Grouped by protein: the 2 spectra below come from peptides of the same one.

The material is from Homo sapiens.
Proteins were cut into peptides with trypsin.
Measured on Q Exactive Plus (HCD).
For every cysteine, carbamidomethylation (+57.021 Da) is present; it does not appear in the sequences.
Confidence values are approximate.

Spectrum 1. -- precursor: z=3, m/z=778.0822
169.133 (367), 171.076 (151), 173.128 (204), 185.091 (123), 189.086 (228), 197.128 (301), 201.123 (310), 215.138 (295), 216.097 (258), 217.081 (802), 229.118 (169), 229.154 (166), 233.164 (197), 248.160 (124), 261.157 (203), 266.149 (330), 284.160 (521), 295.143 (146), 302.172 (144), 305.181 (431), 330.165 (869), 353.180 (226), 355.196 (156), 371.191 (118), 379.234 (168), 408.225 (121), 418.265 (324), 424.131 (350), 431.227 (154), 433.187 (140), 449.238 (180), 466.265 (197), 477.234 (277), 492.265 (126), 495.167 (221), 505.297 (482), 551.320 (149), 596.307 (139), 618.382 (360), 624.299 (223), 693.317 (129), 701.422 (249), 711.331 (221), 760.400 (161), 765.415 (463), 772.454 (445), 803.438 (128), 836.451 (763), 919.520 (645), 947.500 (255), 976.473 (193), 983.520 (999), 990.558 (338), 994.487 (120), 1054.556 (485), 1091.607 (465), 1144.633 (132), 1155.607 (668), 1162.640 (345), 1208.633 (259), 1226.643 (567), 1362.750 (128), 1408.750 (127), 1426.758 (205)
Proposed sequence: TNIFFSPVSIATAFAM(ox)LSLGTK - 99%
Ions assigned:
248.16: y2
305.18: y3
418.27: y4
505.30: y5
618.38: y6
765.42: y7
836.45: y8
983.52: y9
492.27: y9 2+
1054.56: y10
1155.61: y11
1226.64: y12
1426.76: y14
216.10: b2
201.12: y4-NH3 2+
701.42: y7-CH4SO
772.45: y8-CH4SO
919.52: y9-CH4SO
990.56: y10-CH4SO
1091.61: y11-CH4SO
1162.64: y12-CH4SO
1208.63: y12-H2O
1362.75: y14-CH4SO
1408.75: y14-H2O
693.32: b6-NH3
976.47: b9-NH3
266.15: int(SPV-H2O)
284.16: int(SPV)
371.19: int(SPVS)
408.23: int(IFF)
431.23: int(FSPV)

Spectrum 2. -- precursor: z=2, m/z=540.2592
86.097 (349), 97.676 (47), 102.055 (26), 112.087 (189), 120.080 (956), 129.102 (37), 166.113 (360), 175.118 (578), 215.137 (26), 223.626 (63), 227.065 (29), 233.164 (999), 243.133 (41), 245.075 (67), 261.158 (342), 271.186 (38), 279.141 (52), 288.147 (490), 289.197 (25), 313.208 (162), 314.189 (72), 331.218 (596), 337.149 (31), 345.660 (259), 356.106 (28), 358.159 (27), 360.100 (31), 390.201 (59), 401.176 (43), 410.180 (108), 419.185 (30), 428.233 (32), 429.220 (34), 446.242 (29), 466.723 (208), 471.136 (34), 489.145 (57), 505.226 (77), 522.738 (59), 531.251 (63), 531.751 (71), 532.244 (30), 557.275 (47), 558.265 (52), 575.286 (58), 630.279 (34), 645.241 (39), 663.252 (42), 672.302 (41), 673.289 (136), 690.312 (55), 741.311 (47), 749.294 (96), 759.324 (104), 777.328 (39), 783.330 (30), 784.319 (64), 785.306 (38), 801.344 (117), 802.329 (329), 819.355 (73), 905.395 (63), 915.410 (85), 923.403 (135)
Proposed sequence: FLEN(deam)EDRR - 99%
Ions assigned:
175.12: y1
331.22: y2
446.24: y3
575.29: y4
288.15: y4 2+
690.31: y5
345.66: y5 2+
819.36: y6
410.18: y6 2+
466.72: y7 2+
261.16: b2
390.20: b3
505.23: b4
749.29: b6
905.40: b7
313.21: y2-H2O
314.19: y2-NH3
428.23: y3-H2O
429.22: y3-NH3
557.28: y4-H2O
558.27: y4-NH3
279.14: y4-H2O 2+
672.30: y5-H2O
673.29: y5-NH3
337.15: y5-NH3 2+
801.34: y6-H2O
802.33: y6-NH3
401.18: y6-H2O 2+
915.41: y7-NH3
233.16: a2
531.25: parent-H2O 2+
215.14: int(LE-CO)
227.07: int(EN(deam)-H2O)
243.13: int(LE)
245.08: int(EN(deam))
358.16: int(LEN(deam))
360.10: int(N(deam)ED)
489.15: int(EN(deam)ED)
86.10: immonium L/I
102.06: immonium E
112.09: immonium R-NH3
120.08: immonium F
531.75: parent-H2O 2+ isotope

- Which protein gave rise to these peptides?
  Alpha-1-antitrypsin (SERPINA1, P01009).

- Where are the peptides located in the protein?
  TNIFFSPVSIATAFAMLSLGTK (72-93), FLENEDRR (299-306).

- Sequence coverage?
  7%, that is 30 of 418 residues.